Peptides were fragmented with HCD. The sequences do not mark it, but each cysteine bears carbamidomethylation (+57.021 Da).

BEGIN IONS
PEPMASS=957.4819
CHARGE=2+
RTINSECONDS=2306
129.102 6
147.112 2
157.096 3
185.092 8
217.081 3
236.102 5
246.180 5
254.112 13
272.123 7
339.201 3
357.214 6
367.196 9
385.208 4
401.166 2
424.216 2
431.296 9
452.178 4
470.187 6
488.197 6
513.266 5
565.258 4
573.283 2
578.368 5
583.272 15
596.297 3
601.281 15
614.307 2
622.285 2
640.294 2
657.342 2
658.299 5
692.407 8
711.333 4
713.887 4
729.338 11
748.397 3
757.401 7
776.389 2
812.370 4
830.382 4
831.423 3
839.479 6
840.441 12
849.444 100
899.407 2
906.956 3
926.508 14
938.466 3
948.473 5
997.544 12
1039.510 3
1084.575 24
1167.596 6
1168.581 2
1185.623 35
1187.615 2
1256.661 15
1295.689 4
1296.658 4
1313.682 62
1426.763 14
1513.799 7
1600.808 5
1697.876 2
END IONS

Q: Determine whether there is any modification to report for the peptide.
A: No.

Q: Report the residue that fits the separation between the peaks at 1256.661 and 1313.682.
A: Subtraction gives 57.021, which matches the residue mass of glycine (G) (57.021).

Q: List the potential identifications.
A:
#1 TDPSSLGATSASFNFGKKV (confidence 99%)

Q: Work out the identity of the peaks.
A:
ion	m/z
int PS-CO	157.096
int PS	185.092
b2	217.081
y2	246.180
int PSS-H2O	254.112
int PSS	272.123
int PSSL	385.208
b4	401.166
y4	431.296
b5-H2O	470.187
b5	488.197
int PSSLGA	513.266
a6	573.283
y5	578.368
b6-H2O	583.272
b6	601.281
b7-H2O	640.294
y13^2	657.342
b7	658.299
y6	692.407
b8-H2O	711.333
y14^2	713.887
b8	729.338
y15-H2O^2	748.397
y15^2	757.401
b9-H2O	812.370
b9	830.382
y7	839.479
y17-H2O^2	840.441
y17^2	849.444
b10-H2O	899.407
y18^2	906.956
y8	926.508
parent-H2O^2	948.473
y9	997.544
y10	1084.575
y11	1185.623
y12	1256.661
y13-NH3	1296.658
y13	1313.682
y14	1426.763
y15	1513.799
y17	1697.876

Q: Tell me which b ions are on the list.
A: b2, b4, b5, b6, b7, b8 and b9.

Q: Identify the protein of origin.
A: Nuclear pore complex protein Nup50 (NUP50, Q9UKX7), residues 259 to 277.

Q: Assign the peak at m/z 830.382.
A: The peak at m/z 830.382 is the ion b9, which here means the first 9 residues (TDPSSLGAT), charge 1+.